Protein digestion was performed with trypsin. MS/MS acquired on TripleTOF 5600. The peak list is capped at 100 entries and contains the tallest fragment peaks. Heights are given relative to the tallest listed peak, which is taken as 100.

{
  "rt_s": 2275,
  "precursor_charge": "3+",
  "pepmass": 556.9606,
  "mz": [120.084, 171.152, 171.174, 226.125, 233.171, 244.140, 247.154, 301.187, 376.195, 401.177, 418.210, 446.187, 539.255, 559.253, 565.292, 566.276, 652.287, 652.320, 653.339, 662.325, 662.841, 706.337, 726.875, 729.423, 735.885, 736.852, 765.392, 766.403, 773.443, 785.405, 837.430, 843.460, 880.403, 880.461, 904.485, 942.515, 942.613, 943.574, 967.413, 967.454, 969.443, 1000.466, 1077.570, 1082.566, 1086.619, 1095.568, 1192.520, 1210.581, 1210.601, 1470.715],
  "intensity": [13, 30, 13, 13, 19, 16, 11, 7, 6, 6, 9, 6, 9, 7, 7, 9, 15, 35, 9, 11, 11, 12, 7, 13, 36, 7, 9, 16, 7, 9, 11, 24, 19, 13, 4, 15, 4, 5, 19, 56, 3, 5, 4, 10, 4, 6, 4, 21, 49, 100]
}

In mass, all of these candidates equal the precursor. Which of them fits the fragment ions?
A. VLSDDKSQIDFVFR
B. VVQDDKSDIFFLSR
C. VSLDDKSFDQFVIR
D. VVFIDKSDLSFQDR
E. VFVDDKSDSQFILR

VVFIDKSDLSFQDR (D). In terms of matched b and y ions, the counts are 1 for A, 4 for B, 1 for C, 13 for D and 3 for E.

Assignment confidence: very strong
Annotated peaks: 418.21 = y3; 565.29 = y4; 652.32 = y5; 765.39 = y6; 880.40 = y7; 967.45 = y8; 1095.57 = y9; 1210.58 = y10; 662.33 = y11++; 1470.72 = y12; 735.89 = y12++; 785.41 = y13++; 904.49 = b8; 401.18 = y3-NH3; 1077.57 = y9-H2O; 539.26 = y9-H2O++; 1192.52 = y10-H2O; 653.34 = y11-H2O++; 726.88 = y12-H2O++; 1086.62 = b10-H2O; 171.15 = a2; 376.20 = FID internal; 446.19 = DKSD internal; 120.08 = immonium F